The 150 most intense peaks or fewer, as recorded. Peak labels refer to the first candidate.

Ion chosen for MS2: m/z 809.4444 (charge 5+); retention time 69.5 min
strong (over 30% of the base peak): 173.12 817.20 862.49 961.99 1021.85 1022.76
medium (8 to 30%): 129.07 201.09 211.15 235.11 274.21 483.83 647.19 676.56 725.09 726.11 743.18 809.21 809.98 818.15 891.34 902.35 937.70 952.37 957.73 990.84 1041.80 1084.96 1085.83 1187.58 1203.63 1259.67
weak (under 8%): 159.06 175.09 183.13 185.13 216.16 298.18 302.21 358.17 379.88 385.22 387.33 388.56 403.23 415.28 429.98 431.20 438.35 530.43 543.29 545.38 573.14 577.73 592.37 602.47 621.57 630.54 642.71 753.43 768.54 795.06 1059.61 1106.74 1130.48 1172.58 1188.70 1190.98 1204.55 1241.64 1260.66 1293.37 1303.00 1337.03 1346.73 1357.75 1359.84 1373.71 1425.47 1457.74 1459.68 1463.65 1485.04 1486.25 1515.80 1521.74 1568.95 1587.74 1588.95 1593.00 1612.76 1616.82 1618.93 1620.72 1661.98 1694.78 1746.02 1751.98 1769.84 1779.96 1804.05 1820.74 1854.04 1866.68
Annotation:
175.09 → y1
274.21 → y2
403.23 → y3
676.56 → y12++
725.09 → y13++
768.54 → y14++
817.20 → y15++
1021.85 → y19++
753.43 → y21+++
862.49 → y24+++
891.34 → y25+++
1130.48 → y32+++
201.09 → b2
298.18 → b3
1172.58 → b11
1259.67 → b12
630.54 → b12++
385.22 → y3-H2O
183.13 → b2-H2O
1241.64 → b12-H2O
173.12 → a2
530.43 → a5
937.70 → b18++ or y17++
1260.66 → b12 M+1
Proposed peptides: {"TVPLFPHPSVPSLSPTESKPALQPSPPTSPVRTPLEVR": "98%"}
Mass error: -0.9 ppm
Intensity explained: 44%
Backbone bonds with an ion: 16 of 37
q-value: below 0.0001
Stretches of unproven order: T1-V2, L4-P6, H7-P11, P15-E17, S18-K19, P20-Q23, P27-L35

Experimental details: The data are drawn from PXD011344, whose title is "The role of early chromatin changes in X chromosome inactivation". The sample originates from Mus musculus. The sample: strain: TX1072 female embryonic stem cell line or derived clone; material: embryonic stem cell nuclear extract; extract: anti-FLAG immunoprecipitation, on-bead digest. The protease here was trypsin. Run on Orbitrap Fusion, fragmented with HCD. Fragment m/z values are accurate only to about 0.5.